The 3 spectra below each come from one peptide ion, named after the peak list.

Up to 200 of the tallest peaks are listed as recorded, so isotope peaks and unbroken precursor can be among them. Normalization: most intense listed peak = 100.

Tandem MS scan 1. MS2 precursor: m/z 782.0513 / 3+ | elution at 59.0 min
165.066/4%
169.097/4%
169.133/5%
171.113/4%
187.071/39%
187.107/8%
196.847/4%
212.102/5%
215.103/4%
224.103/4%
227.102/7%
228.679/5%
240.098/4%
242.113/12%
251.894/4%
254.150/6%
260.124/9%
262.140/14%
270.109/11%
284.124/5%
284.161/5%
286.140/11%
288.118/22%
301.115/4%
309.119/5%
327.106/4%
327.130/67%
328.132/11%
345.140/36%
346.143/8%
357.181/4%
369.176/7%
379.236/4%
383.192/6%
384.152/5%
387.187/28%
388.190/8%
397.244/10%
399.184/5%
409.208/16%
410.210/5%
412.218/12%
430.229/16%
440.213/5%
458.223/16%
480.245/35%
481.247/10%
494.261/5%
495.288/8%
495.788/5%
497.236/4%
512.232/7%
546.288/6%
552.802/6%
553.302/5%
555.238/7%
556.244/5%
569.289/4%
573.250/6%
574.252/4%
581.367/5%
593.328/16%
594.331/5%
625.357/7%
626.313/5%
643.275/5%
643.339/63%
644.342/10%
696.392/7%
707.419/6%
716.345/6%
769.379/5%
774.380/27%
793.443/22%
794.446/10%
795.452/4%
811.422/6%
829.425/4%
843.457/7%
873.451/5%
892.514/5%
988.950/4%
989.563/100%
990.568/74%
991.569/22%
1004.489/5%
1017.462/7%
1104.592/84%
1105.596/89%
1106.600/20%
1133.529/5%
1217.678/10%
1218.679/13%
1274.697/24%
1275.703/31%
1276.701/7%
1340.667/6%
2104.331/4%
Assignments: y_5 546.29; y_6 +P 643.34; y_7 +M 774.38; y_8 +V 873.45; y_9 +M 1004.49; y_10 +E 1133.53; b_2 +DV 215.10; b_7 716.35; b_8 +L 829.43; b_13 1340.67; y_6-NH3 626.31; b_6-H2O 569.29; b_8-H2O 811.42; a_2 187.11; y_6 iso1 644.34
Plausible peptides:
#1 DVTGTIELPEGVEMVMPGDNIK, 90%
Theoretical neutral mass: 2343.1338 Da; Backbone bonds with an ion: 9 of 21; Order not fixed by the main ion series: D1-V2, T3-E7, P9-V12, G18-K22

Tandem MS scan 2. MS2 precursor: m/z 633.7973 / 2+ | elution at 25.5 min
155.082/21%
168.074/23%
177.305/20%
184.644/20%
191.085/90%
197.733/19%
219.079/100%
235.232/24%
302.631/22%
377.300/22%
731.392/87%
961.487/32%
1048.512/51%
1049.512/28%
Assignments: y_7 731.39; y_9 +TE 961.49; y_10 +S 1048.51; b_2 +M[Oxidation]A 219.08; b_2-CH4SO 155.08; a_2 191.09; y_10 iso1 1049.51
Plausible peptides:
#1 M[Oxidation]ASTEGGVEIEK, 85%
Theoretical neutral mass: 1265.5809 Da; Backbone bonds with an ion: 3 of 11; Order not fixed by the main ion series: M1-A2, T4-E5, G6-K12

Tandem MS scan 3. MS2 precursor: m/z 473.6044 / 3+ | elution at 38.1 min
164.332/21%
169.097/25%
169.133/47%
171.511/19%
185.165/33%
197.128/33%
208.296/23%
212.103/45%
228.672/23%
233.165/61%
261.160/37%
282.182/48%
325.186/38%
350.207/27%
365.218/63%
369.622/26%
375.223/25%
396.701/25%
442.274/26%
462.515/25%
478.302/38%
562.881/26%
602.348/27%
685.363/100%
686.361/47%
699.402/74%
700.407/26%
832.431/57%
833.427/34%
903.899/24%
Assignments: y_3 +VEK 375.22; y_6 +GGI 602.35; y_7 +P 699.40; y_7^2 350.21; b_2 +PV 197.13; b_4 +PA 365.22; b_5 +L 478.30; a_2 169.13; internal-PGG 212.10; internal-PAL 282.18; internal-PGGI 325.19; y_7 iso1 700.41
Plausible peptides:
#1 PVPALNQPGGIVEK, 90%
Theoretical neutral mass: 1417.7929 Da; Backbone bonds with an ion: 6 of 13; Order not fixed by the main ion series: P1-V2, P3-A4, N6-Q7, G9-I11, V12-K14

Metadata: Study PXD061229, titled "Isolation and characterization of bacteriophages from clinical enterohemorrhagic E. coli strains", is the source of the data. Sample conditions: organism: Escherichia phage; strain: phi330; material: CsCl-purified phage particles; shiga toxin gene: stx2a present. Protease used: trypsin. Peptides were fragmented with HCD and the spectra were recorded on Orbitrap Fusion Lumos.